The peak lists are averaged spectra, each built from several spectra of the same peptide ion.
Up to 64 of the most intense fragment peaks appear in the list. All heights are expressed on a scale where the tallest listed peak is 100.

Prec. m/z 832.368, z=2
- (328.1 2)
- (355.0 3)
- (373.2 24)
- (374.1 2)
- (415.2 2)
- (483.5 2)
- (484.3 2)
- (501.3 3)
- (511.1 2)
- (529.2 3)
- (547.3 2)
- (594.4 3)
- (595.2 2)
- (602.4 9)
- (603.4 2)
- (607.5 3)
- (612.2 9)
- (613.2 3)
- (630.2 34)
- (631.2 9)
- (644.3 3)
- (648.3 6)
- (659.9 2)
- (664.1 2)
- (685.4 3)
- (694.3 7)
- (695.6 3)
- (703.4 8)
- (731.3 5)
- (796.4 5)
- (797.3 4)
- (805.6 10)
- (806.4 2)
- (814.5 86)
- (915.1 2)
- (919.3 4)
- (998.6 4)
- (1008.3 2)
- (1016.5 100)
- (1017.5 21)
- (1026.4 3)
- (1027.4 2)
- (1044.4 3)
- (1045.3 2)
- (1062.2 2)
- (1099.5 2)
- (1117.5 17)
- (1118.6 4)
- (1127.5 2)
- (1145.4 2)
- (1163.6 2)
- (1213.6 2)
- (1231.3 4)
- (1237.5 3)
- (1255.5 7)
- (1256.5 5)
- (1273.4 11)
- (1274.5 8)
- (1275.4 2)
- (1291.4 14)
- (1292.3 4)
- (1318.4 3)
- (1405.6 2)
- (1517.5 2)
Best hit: EESSNTPSTETQPEK, secure, 99%
Mods: none
Chemical formula: C66H106N18O32
Calculated mass: 1662.7221 Da
Share of listed intensity explained: 74%
Species: Schizosaccharomyces pombe
Order not fixed by the main ion series: S3-N5, S8-T9, P13-K15
Ions assigned: 328.1 -> b3-H2O, 373.2 -> y3, 374.1 -> y3 M+1, 484.3 -> y4-NH3, 501.3 -> y4, 529.2 -> b5-H2O, 602.4 -> y5, 603.4 -> y5 M+1, 630.2 -> b6-H2O, 648.3 -> b6, 703.4 -> y13++, 731.3 -> y6, 814.5 -> b8-H2O or y7-H2O, 919.3 -> y8, 1016.5 -> y9, 1017.5 -> y9 M+1, 1044.4 -> b10-H2O, 1062.2 -> b10, 1099.5 -> y10-H2O, 1117.5 -> y10, 1118.6 -> y10 M+1, 1145.4 -> b11-H2O, 1273.4 -> b12-H2O, 1291.4 -> b12, 1292.3 -> b12 M+1, 1405.6 -> y13

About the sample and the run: Taxonomy: Schizosaccharomyces pombe. Precursor fragmentation: CID. The fragment scans are low resolution (about ±0.5 m/z).